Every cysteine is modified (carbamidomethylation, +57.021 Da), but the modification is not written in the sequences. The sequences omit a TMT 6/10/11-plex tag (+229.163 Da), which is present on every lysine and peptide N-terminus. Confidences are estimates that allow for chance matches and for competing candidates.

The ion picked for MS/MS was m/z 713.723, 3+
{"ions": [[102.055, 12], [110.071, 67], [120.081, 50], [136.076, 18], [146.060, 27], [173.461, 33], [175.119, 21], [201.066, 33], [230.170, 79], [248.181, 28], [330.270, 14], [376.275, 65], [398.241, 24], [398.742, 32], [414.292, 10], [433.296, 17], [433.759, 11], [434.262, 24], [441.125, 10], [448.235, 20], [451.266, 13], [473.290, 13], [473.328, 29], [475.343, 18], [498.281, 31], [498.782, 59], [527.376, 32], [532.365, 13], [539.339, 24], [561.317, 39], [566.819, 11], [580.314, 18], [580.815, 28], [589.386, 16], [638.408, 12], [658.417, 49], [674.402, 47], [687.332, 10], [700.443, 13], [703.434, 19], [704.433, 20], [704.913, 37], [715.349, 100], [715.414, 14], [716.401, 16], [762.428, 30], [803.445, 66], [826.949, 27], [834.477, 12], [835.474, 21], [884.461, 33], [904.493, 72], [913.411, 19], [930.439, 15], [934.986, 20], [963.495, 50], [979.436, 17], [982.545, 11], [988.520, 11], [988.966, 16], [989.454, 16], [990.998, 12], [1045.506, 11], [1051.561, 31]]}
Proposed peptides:
* LALMHAEYFMNNVK, probability 99%
Calculated monoisotopic mass: 2138.1422 Da
Matched intensity: 29%
Backbone bonds with an ion: 11 of 13
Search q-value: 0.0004
Organism: Homo sapiens
Neutral mass: 2138.147 Da
Order not fixed by the main ion series: L1-A2, Y8-F9
Explained peaks:
  230.170 whole tag
  110.071 H immonium
  376.275 y1
  120.081 F immonium
  658.417 b4
  527.376 b3
  498.281 b7(2+)
  398.241 b5(2+)
  703.434 y4
  475.343 y2
  136.076 Y immonium
  589.386 y3
  834.477 y5
  102.055 E immonium
  433.759 b6(2+)
  414.292 b2

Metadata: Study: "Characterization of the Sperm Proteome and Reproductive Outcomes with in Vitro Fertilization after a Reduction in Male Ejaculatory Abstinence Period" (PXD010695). The sample was prepared from Homo sapiens. The sample: material: sperm from semen; clinical group: normal. The digesting enzyme was trypsin. Spectra from Orbitrap Fusion, fragmentation method HCD.